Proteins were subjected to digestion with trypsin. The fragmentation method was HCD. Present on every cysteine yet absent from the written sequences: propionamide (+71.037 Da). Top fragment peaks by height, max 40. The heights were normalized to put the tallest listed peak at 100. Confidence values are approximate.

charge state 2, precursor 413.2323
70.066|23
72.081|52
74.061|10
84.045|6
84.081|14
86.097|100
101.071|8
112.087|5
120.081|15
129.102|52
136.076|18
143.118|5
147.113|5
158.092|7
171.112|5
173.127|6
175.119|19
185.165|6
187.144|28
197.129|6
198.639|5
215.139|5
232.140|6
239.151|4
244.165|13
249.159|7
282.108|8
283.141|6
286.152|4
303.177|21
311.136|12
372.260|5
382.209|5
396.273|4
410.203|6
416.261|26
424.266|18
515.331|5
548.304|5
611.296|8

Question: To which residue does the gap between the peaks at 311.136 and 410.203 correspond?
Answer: Between the peaks lies a gap of 99.067, matching valine (V), for which the residue mass is 99.068.

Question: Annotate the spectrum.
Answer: 175.119 y1, 303.177 y2, 416.261 y3, 515.331 y4, 311.136 b4, 410.203 b5, 158.092 y1-NH3, 286.152 y2-NH3, 84.045 a1, 283.141 a4, 382.209 a5, 72.081 imm(V), 86.097 imm(L/I), 101.071 imm(Q), 112.087 imm(R-NH3)

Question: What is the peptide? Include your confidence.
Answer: [Gln->pyro-Glu]-QAAGVLQR
How sure: high

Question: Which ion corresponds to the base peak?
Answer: The peak at m/z 86.097 comes from imm(L/I), that is, the immonium ion of leucine or isoleucine.

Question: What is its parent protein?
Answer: EF-hand domain-containing protein (PANT1444_LOCUS11810, A0A7S0HK96, Phaeocystis antarctica), residues 498 to 505.

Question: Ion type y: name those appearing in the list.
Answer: y1, y2, y3 and y4.